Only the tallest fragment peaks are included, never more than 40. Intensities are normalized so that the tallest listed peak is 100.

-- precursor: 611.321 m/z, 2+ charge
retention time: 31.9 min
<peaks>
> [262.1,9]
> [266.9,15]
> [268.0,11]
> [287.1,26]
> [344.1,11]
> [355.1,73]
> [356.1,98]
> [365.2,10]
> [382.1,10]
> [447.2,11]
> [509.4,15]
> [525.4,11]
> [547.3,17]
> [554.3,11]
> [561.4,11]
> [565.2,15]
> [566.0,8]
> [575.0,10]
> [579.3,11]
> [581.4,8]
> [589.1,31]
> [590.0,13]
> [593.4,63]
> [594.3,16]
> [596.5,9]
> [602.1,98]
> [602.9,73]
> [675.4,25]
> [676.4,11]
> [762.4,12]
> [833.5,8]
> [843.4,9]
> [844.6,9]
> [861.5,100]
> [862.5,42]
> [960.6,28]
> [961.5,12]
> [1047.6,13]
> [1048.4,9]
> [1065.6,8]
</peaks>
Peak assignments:
861.5  y8
602.1  p-H2O++
862.5  y8 13C
960.6  b8
675.4  y6
547.3  b4
509.4  y9++
1047.6  b9
762.4  b6
961.5  b8 13C
344.1  b2-NH3
561.4  y5
676.4  y6 13C
1048.4  b9 13C
843.4  b7-H2O
262.1  y2
Rank 1: [Carbamidomethyl]-FRGENTVVSR
How sure: fairly high, 85%
Also possible: n/a
Elemental formula: C51H84N18O17 | Observed mass: 1220.627 Da | Order not shown by the fragments: G3-E4

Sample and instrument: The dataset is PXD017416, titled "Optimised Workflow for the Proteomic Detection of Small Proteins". The sample was sourced from Bacillus subtilis subsp. subtilis str. 168. Protease for the digest: trypsin. Method used for fragmentation: CID. MS2 resolution: low (0.5 m/z tolerance).